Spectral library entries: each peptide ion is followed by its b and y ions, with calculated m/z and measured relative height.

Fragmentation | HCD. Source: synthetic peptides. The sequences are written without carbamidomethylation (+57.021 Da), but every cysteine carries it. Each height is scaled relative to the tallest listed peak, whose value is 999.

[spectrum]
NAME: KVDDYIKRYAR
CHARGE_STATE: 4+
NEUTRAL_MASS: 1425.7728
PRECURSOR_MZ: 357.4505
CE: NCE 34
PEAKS
(175.119,290) y1+
(246.156,40) y2+
(269.505,20) y6+++
(283.164,90) y4++
(323.859,110) y7+++
(343.198,40) b3+
(347.211,999) y5++
(362.201,30) y8+++
(400.544,30) y9+++
(403.753,789) y6++
(409.219,110) y3+
(458.225,60) b4+
(485.285,509) y7++
(542.799,360) y8++
(600.312,669) y9++

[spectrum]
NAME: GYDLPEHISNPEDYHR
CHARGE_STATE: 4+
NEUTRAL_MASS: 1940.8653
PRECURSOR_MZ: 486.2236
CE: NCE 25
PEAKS
(175.119,50) y1+
(221.092,290) b2+
(238.124,60) y3++
(295.638,20) y4++
(312.178,40) y2+
(336.119,210) b3+
(408.685,480) y6++
(423.199,30) y10+++
(449.203,10) b4+
(465.707,30) y7++
(466.213,20) y11+++
(475.241,120) y3+
(498.564,999) y12+++
(509.223,40) y8++
(536.258,250) y13+++
(546.256,10) b5+
(565.765,30) y9++
(574.601,470) y14+++
(590.268,330) y4+
(628.955,10) y15+++
(634.294,130) y10++
(698.816,50) y11++
(719.311,60) y5+
(747.342,779) y12++
(816.363,140) y6+
(930.406,20) y7+
(1017.438,40) y8+
(1130.522,20) y9+

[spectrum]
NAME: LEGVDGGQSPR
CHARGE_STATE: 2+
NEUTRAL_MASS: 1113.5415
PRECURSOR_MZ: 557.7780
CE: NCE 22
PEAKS
(243.134,719) b2+
(272.172,70) y2+
(300.155,200) b3+
(301.156,20) y6++
(358.670,40) y7++
(359.204,100) y3+
(399.224,310) b4+
(408.204,20) y8++
(436.715,180) y9++
(487.262,20) y4+
(501.236,170) y10++
(514.251,160) b5+
(544.284,80) y5+
(571.272,20) b6+
(601.305,300) y6+
(716.332,999) y7+
(756.352,30) b8+
(815.401,90) y8+
(843.384,20) b9+
(872.422,969) y9+
(1001.465,60) y10+